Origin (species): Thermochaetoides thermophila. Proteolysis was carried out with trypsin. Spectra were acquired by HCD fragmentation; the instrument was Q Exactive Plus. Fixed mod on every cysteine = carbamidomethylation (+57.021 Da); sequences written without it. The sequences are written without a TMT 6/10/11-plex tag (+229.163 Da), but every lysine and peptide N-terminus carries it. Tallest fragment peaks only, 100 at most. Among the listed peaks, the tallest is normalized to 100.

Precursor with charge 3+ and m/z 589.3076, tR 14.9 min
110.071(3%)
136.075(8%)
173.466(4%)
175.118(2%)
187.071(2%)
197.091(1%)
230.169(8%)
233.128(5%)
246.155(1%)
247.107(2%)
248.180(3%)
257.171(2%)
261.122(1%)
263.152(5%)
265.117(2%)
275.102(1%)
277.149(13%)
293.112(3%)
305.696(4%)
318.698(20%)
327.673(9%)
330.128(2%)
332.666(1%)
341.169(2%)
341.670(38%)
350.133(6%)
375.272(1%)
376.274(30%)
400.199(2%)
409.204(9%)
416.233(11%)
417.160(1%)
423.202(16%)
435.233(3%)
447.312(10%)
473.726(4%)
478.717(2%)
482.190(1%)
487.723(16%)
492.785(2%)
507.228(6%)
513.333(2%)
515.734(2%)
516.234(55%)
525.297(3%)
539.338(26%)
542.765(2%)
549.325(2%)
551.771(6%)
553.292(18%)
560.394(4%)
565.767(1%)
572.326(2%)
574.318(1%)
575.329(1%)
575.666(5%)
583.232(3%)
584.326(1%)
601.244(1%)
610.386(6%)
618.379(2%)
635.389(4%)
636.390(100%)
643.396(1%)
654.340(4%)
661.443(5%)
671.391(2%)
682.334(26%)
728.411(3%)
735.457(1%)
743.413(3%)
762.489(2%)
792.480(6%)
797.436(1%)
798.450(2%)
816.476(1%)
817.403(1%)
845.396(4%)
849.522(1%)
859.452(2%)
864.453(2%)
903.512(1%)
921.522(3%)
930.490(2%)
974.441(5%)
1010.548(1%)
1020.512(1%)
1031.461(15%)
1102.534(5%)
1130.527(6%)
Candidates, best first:
  ADHEYEGVPYK - very high, 99%
Modified residues: only the fixed ones | Molecular formula: C75[13C]8H122N16[15N]2O24 | Theoretical neutral mass: 1764.9088 Da | Error: -4.5 ppm | Intensity explained: 77% | Backbone bonds with an ion: 9 of 10 | Protein: Bromo domain-containing protein (CTHT_0058510, G0SCV5) | Residues: 273-283 | Organism: Chaetomium thermophilum | Measured neutral mass: 1764.901 Da | Stretches of unproven order: A1-D2
Marked peaks:
m/z 376.274: y1 +K
m/z 539.338: y2 +Y
m/z 636.390: y3 +P
m/z 318.698: y3++
m/z 735.457: y4 +V
m/z 792.480: y5 +G
m/z 921.522: y6 +E
m/z 416.233: b2 +AD
m/z 553.292: b3 +H
m/z 277.149: b3++
m/z 682.334: b4 +E
m/z 341.670: b4++
m/z 845.396: b5 +Y
m/z 423.202: b5++
m/z 974.441: b6 +E
m/z 487.723: b6++
m/z 1031.461: b7 +G
m/z 516.234: b7++
m/z 1130.527: b8 +V
m/z 565.767: b8++
m/z 618.379: y3-H2O
m/z 903.512: y6-H2O
m/z 332.666: b4-H2O++
m/z 478.717: b6-H2O++
m/z 507.228: b7-H2O++
m/z 525.297: a3
m/z 654.340: a4
m/z 817.403: a5
m/z 1102.534: a8
m/z 187.071: internal-EG
m/z 233.128: internal-PY-CO
m/z 261.122: internal-PY
m/z 265.117: internal-EY-CO
m/z 275.102: internal-EY-H2O
m/z 293.112: internal-EY
m/z 350.133: internal-YEG
m/z 110.071: immonium H
m/z 136.075: immonium Y
m/z 230.169: intact tag